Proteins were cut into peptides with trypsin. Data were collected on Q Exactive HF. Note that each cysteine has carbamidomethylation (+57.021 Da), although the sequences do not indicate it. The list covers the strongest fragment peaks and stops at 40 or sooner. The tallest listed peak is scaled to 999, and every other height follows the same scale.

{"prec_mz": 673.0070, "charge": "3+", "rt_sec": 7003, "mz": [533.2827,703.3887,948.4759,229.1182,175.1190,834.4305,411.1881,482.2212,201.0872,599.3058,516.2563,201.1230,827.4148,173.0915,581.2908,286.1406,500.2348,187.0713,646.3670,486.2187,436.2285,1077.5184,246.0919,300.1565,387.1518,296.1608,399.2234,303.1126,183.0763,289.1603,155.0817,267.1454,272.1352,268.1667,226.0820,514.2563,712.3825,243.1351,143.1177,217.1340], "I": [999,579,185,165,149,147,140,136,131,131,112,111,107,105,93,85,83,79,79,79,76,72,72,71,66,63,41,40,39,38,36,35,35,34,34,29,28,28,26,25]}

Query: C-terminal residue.
R, that is, arginine.

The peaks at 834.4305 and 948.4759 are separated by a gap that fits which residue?
The step is 114.0454; asparagine (N) has residue mass 114.0429 and matches it.

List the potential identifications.
EAIDAVIDLENMGLPFNR (prob. 99%)

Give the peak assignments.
{"173.0915": "a2", "175.1190": "y1", "183.0763": "b2-H2O", "187.0713": "internal-DA", "201.0872": "b2", "201.1230": "internal-ID-CO", "229.1182": "internal-ID", "243.1351": "internal-LE", "246.0919": "internal-NM", "267.1454": "y4^2+", "268.1667": "internal-GLP", "272.1352": "y2-NH3", "286.1406": "internal-DAV", "289.1603": "y2", "296.1608": "b3-H2O", "300.1565": "internal-AID", "303.1126": "internal-NMG", "399.2234": "internal-IDAV", "411.1881": "b4-H2O", "436.2285": "y3", "482.2212": "b5-H2O", "500.2348": "b5", "516.2563": "y4-NH3", "533.2827": "y4", "581.2908": "b6-H2O", "599.3058": "b6", "646.3670": "y5", "703.3887": "y6", "712.3825": "b7", "827.4148": "b8", "834.4305": "y7", "948.4759": "y8", "1077.5184": "y9"}

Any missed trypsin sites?
No site was missed.

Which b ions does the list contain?
b2, b5, b6, b7 and b8.

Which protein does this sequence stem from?
Succinate dehydrogenase flavoprotein subunit (NS220_07595, A0A147EXT3, Microbacterium testaceum), residues 102 to 119 (not unique: other genes encoding it, 4).

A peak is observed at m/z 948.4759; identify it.
m/z 948.4759, ion y8, the last 8 residues (NMGLPFNR), charge 1+.